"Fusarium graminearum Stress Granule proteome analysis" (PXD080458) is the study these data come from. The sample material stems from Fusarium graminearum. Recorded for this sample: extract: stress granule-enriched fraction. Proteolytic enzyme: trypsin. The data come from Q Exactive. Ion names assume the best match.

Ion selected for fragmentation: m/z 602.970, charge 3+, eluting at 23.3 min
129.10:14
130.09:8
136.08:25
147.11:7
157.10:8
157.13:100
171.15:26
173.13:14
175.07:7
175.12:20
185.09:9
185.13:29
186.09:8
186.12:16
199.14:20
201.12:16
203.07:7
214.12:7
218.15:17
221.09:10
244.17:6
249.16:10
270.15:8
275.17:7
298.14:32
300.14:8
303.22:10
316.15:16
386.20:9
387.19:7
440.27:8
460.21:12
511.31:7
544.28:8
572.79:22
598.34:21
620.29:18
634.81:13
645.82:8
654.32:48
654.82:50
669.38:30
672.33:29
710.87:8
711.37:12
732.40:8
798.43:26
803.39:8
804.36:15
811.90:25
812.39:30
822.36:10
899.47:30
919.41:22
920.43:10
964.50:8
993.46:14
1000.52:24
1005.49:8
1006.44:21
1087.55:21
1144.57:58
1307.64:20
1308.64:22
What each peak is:
m/z 136.08: immonium Y
m/z 157.13: a2
m/z 173.13: int(SI-CO)
m/z 175.07: int(DS-CO)
m/z 175.12: y1
m/z 185.13: b2
m/z 201.12: int(SI)
m/z 203.07: int(DS)
m/z 221.09: int(YG)
m/z 298.14: int(LDS-H2O)
m/z 303.22: y2
m/z 316.15: int(LDS)
m/z 387.19: b4
m/z 440.27: y3
m/z 511.31: y4
m/z 544.28: y10^2
m/z 572.79: y11^2
m/z 598.34: y5
m/z 654.32: y12^2
m/z 654.82: y12^2 iso1
m/z 669.38: y6
m/z 710.87: y13^2
m/z 711.37: y13^2 iso1
m/z 798.43: y7
m/z 803.39: y15-NH3^2
m/z 811.90: y15^2
m/z 812.39: y15^2 iso1
m/z 899.47: y8
m/z 1000.52: y9
m/z 1087.55: y10
m/z 1144.57: y11
m/z 1307.64: y12
m/z 1308.64: y12 iso1
Ranking: {"ALDSIYGSTTEASAHKR": "secure"}
Molecular formula: C76H123N23O28; Theoretical neutral mass: 1805.8908 Da; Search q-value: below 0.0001